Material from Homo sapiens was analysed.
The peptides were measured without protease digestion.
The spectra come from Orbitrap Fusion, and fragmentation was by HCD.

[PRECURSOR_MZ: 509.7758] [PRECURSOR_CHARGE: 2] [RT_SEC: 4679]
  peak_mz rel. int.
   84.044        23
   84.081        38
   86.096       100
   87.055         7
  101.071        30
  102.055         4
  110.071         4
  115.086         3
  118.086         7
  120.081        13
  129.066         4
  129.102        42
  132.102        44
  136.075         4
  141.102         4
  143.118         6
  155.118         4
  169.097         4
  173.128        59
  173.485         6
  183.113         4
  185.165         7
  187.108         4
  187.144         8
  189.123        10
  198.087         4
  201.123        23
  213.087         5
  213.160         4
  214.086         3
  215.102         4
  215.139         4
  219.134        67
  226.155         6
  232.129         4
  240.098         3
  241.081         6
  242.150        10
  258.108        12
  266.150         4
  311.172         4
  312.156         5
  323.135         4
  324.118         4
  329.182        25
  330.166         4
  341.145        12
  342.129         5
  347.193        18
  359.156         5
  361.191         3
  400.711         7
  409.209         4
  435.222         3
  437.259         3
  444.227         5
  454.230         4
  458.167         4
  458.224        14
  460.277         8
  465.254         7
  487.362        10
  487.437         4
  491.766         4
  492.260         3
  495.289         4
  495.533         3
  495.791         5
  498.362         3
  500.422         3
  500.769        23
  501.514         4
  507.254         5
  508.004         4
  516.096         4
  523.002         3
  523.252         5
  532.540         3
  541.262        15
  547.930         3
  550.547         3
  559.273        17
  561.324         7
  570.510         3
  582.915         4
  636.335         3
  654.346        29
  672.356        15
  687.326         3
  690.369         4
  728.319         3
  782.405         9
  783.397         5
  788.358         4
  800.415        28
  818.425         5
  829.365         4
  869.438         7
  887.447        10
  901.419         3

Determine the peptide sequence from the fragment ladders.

The precursor appears at m/z 509.7758 with charge 2+; its neutral mass is 1017.537 Da.

Here is the y series, read from the C-terminus and starting from water plus a proton (19.018):
y1 132.102: +113.084 = L/I
y2 219.134: +87.032 = S
y3 347.193: +128.059 = Q
y4 460.277: +113.084 = L/I
y5 561.324: +101.047 = T
y6 690.369: +129.045 = E
y7 818.425: +128.056 = Q
Gap from the last y ion to MH+: 200.12 = possibly L/I + S, or T + V

Reading the b ions from the N-terminus, with a proton (1.007) as the start:
b2 201.123: +200.116 = possibly L/I + S, or T + V
b3 329.182: +128.059 = Q
b4 458.224: +129.042 = E
b5 559.273: +101.049 = T
b6 672.356: +113.083 = L/I
b7 800.415: +128.059 = Q
b8 887.447: +87.032 = S
Spacing between the final b ion and MH+ minus water: 113.09 = L/I

That gives [200.116]QETLQSL; these steps do not settle the rest. L is written for L/I.

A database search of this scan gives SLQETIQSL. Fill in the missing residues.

SL accounts for the 200.116 gap (calc. 200.116).
The whole peptide comes to 1017.534 Da, against 1017.537 measured.

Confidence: confident, 99%
Peaks accounted for:
86.096 immonium L/I
219.134 y2
173.128 a2
132.102 y1
101.071 immonium Q
654.346 b6-H2O
800.415 b7
329.182 b3
201.123 b2
500.769 prec-H2O^2
84.044 immonium E-H2O
347.193 y3
559.273 b5
541.262 b5-H2O
672.356 b6
458.224 b4
341.145 int QET-H2O
258.108 int QE
887.447 b8
242.150 int LQ
782.405 b7-H2O
460.277 y4
187.144 int TI-CO
869.438 b8-H2O
561.324 y5
818.425 y7
312.156 b3-NH3
359.156 int QET
311.172 b3-H2O
215.139 int TI
690.369 y6
102.055 immonium E
183.113 b2-H2O
330.166 y3-NH3
240.098 int QE-H2O